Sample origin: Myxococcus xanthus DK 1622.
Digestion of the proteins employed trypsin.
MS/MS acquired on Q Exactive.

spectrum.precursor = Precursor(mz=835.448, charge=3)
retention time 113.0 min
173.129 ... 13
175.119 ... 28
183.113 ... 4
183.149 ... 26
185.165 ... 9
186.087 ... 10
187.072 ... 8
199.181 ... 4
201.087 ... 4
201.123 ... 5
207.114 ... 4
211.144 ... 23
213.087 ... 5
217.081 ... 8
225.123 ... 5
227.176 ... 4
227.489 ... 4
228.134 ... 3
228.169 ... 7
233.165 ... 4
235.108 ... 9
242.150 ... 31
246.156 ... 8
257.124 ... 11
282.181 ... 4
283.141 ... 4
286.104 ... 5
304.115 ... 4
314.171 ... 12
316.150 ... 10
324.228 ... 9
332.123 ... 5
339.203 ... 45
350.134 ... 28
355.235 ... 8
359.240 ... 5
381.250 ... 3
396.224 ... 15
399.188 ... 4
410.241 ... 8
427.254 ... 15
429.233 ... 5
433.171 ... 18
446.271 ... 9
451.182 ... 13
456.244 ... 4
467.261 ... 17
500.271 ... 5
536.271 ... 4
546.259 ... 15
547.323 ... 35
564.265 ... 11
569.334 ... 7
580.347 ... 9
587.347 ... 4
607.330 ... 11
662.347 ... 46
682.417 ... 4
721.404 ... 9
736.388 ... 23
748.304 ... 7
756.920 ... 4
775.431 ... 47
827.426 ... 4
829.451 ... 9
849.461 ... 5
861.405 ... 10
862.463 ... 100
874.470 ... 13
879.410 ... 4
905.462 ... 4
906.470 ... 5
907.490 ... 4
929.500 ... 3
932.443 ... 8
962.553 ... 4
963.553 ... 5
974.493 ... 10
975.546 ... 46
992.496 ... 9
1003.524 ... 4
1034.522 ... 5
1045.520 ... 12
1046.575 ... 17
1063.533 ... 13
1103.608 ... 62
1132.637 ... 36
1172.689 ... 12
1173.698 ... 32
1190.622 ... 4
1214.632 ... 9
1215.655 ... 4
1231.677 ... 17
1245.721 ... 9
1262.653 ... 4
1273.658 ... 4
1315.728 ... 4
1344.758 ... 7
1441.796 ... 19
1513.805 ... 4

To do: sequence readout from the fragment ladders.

The neutral mass of the precursor (m/z 835.448, 3+) is 2503.322 Da.

With water plus a proton (19.018) as the starting point, the y ladder from the C-terminus reads:
y1 175.119: +156.101 = R
y2 246.156: +71.037 = A
y3 359.240: +113.084 = L/I
y4 446.271: +87.031 = S
y5 547.323: +101.052 = T
y6 662.347: +115.024 = D
y7 775.431: +113.084 = L/I
y8 862.463: +87.032 = S
y9 975.546: +113.083 = L/I
y10 1046.575: +71.029 = A
y11 1103.608: +57.033 = G
y12 1231.677: +128.069 = Q
y13 1344.758: +113.081 = L/I
y14 1441.796: +97.038 = P
MH+ - last y ion: 1062.53 = a gap (residues unknown)

b ladder, read from the N-terminal end, beginning with a proton (1.007):
b2 235.108: +234.101 = possibly A + Y, or F + S, or H + P (order not shown)
b3 350.134: +115.026 = D
b4 451.182: +101.048 = T
b5 564.265: +113.083 = L/I
b? 879.410: +315.145 = a gap (residues unknown)
b? 992.496: +113.086 = L/I
b? 1063.533: +71.037 = A
b? 1273.658: +210.125 = possibly L/I + P (order not shown)

The steps fix <gap 234.101>DTL<gap 315.145>LAPLQGALSLDTSLAR, where a mass stands for residues that they leave open. L stands for leucine or isoleucine, which have the same mass.

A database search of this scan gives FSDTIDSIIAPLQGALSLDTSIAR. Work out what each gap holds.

The gap of 234.101 is FS, calculated 234.100.
The gap of 315.145 is DSI, calculated 315.143.
Whole peptide: calculated 2503.317 Da, measured 2503.322.

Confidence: 0.99
Annotated peaks: 862.46 y8, 1103.61 y11, 775.43 y7, 662.35 y6, 975.55 y9, 339.20 int(PLQ), 547.32 y5, 242.15 int(LQ), 350.13 b3, 175.12 y1, 183.15 int(PL-CO), 211.14 int(PL), 1441.80 y14, 433.17 b4-H2O, 467.26 int(PLQGA), 1046.58 y10, 1231.68 y12, 396.22 int(PLQG), 546.26 b5-H2O, 451.18 b4, 173.13 int(SI-CO), 1063.53 b10, 1045.52 b10-H2O, 564.27 b5, 257.12 int(QGA), 607.33 y12-H2O++, 974.49 b9-H2O, 316.15 int(IDS), 861.41 b8-H2O, 186.09 int(QG), 721.40 y14++, 446.27 y4, 992.50 b9, 1214.63 y12-NH3, 829.45 p-H2O+++, 580.35 int(PLQGAL), 235.11 b2, 246.16 y2, 217.08 int(DT), 410.24 int(APLQ), 1344.76 y13, 748.30 b7-H2O, 286.10 int(SDT-H2O), 201.12 int(SI), 332.12 b3-H2O, 429.23 int(IDSI), 359.24 y3, 1273.66 b12, 199.18 int(II-CO), 227.18 int(II), 536.27 a5, 282.18 int(IAP), 207.11 a2, 304.12 int(SDT), 879.41 b8, 756.92 y15++, 183.11 int(SI-H2O)